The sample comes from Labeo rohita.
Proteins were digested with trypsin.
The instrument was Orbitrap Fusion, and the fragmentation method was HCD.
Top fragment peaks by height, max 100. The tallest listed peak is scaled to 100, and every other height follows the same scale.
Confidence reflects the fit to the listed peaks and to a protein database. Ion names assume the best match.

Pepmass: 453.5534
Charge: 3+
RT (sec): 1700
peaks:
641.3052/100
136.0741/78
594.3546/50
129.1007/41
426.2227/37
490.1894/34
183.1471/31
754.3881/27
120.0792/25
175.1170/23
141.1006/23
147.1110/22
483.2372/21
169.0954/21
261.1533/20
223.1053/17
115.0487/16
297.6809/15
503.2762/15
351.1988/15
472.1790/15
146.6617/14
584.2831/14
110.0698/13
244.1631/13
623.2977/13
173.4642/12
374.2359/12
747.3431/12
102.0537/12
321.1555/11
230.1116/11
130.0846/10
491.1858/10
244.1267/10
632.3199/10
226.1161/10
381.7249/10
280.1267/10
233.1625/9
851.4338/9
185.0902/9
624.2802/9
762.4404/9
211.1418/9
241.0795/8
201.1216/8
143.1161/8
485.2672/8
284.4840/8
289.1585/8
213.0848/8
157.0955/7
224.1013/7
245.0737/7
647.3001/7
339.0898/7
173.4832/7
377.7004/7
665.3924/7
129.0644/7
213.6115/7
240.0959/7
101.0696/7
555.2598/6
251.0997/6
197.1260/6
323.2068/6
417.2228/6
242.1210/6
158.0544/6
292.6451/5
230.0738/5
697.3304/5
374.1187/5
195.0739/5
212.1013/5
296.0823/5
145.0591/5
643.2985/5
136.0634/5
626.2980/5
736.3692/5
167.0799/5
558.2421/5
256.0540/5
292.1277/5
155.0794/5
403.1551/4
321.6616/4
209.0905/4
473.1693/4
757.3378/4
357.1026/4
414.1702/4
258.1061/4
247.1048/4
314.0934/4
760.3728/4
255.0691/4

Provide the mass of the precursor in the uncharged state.
It comes to 1357.638 Da, via (m/z − 1.00728) × 3.

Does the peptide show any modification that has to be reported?
Nope.

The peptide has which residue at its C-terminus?
Arginine, i.e. R.

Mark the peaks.
175.1170 [y1] | 289.1585 [y2] | 213.6115 [y3++] | 483.2372 [y4] | 242.1210 [y4++] | 584.2831 [y5] | 292.6451 [y5++] | 641.3052 [y6] | 321.1555 [y6++] | 754.3881 [y7] | 377.7004 [y7++] | 851.4338 [y8] | 258.1061 [b2] | 623.2977 [y6-H2O] | 624.2802 [y6-NH3] | 736.3692 [y7-H2O] | 417.2228 [y8-H2O++] | 240.0959 [b2-H2O] | 241.0795 [b2-NH3] | 403.1551 [b3-H2O] | 490.1894 [b4-H2O] | 757.3378 [b7-H2O] | 101.0696 [a1] | 230.1116 [a2] | 102.0537 [imm E] | 110.0698 [imm H] | 136.0741 [imm Y]

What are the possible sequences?
QEYSPIGTGHNR (prob. 0.99)

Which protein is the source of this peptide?
PDZ and LIM domain protein 3 (ROHU_021424, A0A498MUC4), residues 1206 to 1217.